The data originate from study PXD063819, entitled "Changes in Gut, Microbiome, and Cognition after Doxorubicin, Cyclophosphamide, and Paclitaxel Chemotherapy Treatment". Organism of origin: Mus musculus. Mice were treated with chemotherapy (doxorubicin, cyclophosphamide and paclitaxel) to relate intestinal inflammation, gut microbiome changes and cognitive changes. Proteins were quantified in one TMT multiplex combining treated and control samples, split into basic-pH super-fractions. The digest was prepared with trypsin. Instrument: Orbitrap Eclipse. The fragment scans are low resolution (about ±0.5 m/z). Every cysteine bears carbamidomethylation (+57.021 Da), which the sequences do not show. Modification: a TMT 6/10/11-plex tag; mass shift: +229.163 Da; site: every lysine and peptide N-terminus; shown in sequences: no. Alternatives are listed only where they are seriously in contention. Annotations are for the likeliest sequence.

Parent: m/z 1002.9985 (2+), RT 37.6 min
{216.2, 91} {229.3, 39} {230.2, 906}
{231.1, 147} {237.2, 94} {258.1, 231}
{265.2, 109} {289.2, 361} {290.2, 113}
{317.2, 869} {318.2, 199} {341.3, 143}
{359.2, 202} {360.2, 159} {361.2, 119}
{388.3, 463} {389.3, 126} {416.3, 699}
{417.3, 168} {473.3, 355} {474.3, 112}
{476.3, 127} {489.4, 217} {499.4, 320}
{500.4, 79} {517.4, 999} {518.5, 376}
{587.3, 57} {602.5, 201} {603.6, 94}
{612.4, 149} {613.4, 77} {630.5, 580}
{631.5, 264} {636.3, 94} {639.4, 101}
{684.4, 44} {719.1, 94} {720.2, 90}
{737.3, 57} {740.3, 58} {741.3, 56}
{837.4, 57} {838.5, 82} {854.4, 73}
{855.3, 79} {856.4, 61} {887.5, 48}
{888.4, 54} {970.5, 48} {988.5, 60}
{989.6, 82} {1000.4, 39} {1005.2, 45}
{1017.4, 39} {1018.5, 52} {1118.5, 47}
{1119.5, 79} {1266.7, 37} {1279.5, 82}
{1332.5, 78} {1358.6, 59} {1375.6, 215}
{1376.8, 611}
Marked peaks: 289.2 is a1, 290.2 is y2, 317.2 is b1, 359.2 is y3-H2O, 388.3 is a2, 416.3 is b2, 417.3 is b2 isotope, 476.3 is y4, 489.4 is a3, 499.4 is b3-H2O, 500.4 is b3-H2O isotope, 517.4 is b3, 518.5 is b3 isotope, 602.5 is a4, 612.4 is b4-H2O, 630.5 is b4, 631.5 is b4 isotope, 639.4 is y5, 740.3 is y6, 837.4 is y7-NH3, 854.4 is y7, 887.5 is b6, 970.5 is b7-H2O, 988.5 is b7, 1000.4 is y8-NH3, 1017.4 is y8, 1118.5 is y9, 1358.6 is y11-NH3, 1375.6 is y11
Candidates:
1) SVTLPCTYNTYVSDR: 0.99
Modifications: only the fixed ones
Precursor mass error: -0.0 ppm
Share of listed intensity explained: 59%
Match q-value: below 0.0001
Protein: Cell surface A33 antigen (Gpa33, Q9JKA5)
Residues: 38-52
Measured neutral mass: 2003.982 Da
Residues the ladder does not order: P5-C6, V12-S13, D14-R15